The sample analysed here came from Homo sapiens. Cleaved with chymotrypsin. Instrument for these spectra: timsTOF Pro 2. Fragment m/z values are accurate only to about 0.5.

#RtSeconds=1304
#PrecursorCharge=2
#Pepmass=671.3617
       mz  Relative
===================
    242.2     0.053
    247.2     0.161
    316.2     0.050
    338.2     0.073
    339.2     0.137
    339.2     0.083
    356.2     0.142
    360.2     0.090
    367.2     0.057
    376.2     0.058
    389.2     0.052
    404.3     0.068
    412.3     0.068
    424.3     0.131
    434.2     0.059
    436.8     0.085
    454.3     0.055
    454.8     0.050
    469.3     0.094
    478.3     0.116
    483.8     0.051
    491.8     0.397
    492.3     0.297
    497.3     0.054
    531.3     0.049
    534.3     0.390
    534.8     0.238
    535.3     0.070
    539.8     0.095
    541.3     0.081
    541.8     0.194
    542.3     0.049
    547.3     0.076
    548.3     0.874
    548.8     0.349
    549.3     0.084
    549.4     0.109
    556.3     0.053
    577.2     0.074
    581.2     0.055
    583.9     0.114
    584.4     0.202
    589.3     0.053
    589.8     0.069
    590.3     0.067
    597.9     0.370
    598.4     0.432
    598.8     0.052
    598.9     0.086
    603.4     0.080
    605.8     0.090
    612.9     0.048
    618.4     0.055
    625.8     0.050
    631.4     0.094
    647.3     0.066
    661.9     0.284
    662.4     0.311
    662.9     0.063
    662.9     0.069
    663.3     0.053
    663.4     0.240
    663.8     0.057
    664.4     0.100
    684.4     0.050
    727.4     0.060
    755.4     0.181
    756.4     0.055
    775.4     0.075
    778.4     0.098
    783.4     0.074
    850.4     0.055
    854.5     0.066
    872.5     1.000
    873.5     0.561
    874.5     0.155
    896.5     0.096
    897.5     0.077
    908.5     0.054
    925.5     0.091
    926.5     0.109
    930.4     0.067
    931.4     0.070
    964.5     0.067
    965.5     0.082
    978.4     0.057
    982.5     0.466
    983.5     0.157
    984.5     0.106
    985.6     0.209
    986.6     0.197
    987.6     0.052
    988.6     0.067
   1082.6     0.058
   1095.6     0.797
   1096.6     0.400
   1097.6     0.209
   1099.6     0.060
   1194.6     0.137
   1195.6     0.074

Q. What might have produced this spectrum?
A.
  AKVIHDNFGIVE (99%)

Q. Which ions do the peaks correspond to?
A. 247.2 is y(2)+ +VE; 360.2 is y(3)+ +I; 930.4 is y(8)+; 412.3 is b(4)+; 778.4 is b(7)+ +HDN; 925.5 is b(8)+ +F; 982.5 is b(9)+ +G; 491.8 is b(9)++; 1095.6 is b(10)+ +I; 548.3 is b(10)++; 1194.6 is b(11)+ +V; 597.9 is b(11)++; 775.4 is y(7)-H2O+; 531.3 is b(5)-H2O+; 647.3 is b(6)-NH3+; 908.5 is b(8)-NH3+; 964.5 is b(9)-H2O+; 965.5 is b(9)-NH3+; 662.4 is precursor-H2O++; 983.5 is b(9)+ M+1; 1096.6 is b(10)+ M+1; 1195.6 is b(11)+ M+1

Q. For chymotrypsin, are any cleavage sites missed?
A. The number of missed sites is 1: after F8.

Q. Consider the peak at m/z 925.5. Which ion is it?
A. The ion at m/z 925.5 is b(8)+, corresponding to the first 8 residues (AKVIHDNF), charge 1+.